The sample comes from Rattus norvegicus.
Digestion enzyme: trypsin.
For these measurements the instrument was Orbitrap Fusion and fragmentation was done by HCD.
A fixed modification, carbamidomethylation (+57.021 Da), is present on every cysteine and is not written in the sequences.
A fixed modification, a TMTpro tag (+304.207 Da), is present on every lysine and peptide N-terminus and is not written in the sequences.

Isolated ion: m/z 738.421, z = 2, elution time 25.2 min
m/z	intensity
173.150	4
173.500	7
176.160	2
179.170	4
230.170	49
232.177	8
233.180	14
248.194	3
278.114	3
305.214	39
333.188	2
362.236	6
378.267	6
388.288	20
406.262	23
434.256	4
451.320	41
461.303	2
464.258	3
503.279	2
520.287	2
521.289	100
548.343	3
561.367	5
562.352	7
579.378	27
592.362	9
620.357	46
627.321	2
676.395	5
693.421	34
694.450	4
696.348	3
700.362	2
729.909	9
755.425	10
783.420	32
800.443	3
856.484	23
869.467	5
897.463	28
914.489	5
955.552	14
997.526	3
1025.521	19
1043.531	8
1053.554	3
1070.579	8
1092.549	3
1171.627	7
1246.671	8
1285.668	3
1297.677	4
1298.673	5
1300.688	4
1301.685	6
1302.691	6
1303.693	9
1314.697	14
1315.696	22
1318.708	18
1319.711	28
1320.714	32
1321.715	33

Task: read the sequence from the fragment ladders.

In neutral form, the 2+ precursor at m/z 738.421 has a mass of 1474.827 Da.

y series read C-terminus first; origin at water plus a proton (19.018):
y1 451.320: +432.302 = K(+304.21)
y2 579.378: +128.058 = Q
y3 693.421: +114.043 = N
y4 856.484: +163.063 = Y
y5 955.552: +99.068 = V
y6 1070.579: +115.027 = D
What remains between the final y ion and the whole peptide (MH+)? 405.26 = T with the terminal +304.21

The b series is read from the N-terminus and starts from a proton (1.007):
b1 406.262: +405.255 = T with the terminal +304.21
b2 521.289: +115.027 = D
b3 620.357: +99.068 = V
b4 783.420: +163.063 = Y
b5 897.463: +114.043 = N
b6 1025.521: +128.058 = Q
Subtract the last b ion from the whole peptide (MH+, less water): 432.30 = K(+304.21)

So the match is TDVYNQK, and its mass works out to 1474.828 Da.

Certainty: confident, 99%
Explained peaks:
521.289  b2
620.357  b3
451.320  y1
305.214  tag ion
693.421  y3
783.420  b4
897.463  b5
579.378  y2
856.484  y4
406.262  b1
1025.521  b6
955.552  y5
755.425  a4
729.909  parent-NH3^2
592.362  a3
1070.579  y6
562.352  y2-NH3
378.267  a1
869.467  a5
676.395  y3-NH3
561.367  y2-H2O
278.114  int. YN
997.526  a6
1053.554  y6-NH3
503.279  b2-H2O